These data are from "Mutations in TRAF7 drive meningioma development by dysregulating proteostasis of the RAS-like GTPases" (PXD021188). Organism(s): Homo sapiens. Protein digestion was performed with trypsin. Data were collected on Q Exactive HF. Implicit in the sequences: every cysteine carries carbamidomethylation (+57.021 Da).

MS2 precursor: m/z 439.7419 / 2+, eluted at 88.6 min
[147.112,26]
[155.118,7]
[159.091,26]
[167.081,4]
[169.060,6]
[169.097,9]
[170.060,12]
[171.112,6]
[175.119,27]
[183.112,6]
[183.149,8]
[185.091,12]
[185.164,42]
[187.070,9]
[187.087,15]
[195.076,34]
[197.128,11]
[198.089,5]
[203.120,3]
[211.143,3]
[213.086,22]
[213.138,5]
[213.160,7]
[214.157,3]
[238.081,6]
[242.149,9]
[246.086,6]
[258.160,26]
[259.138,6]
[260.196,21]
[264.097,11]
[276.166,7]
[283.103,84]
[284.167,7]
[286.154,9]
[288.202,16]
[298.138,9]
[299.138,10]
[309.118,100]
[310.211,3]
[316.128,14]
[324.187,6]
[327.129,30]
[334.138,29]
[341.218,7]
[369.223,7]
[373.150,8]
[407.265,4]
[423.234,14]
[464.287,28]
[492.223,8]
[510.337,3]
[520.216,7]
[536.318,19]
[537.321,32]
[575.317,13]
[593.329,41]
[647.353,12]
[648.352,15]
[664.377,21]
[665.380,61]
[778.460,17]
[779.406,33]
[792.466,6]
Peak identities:
y1	147.11
y2	260.20
y3	407.27
y4	464.29
y5	593.33
y6	779.41
b2	286.15
y5-H2O	575.32
a2	258.16
internal EGF-H2O	316.13
internal EGF	334.14
internal WEG	373.15
internal WEGF	520.22
imm W	159.09
Sequences that fit:
  VWEGFIK (99%)
Formula: C44H63N9O10 | Calculated monoisotopic mass: 877.4698 Da | Explained intensity: 27% | Observed mass: 877.469 Da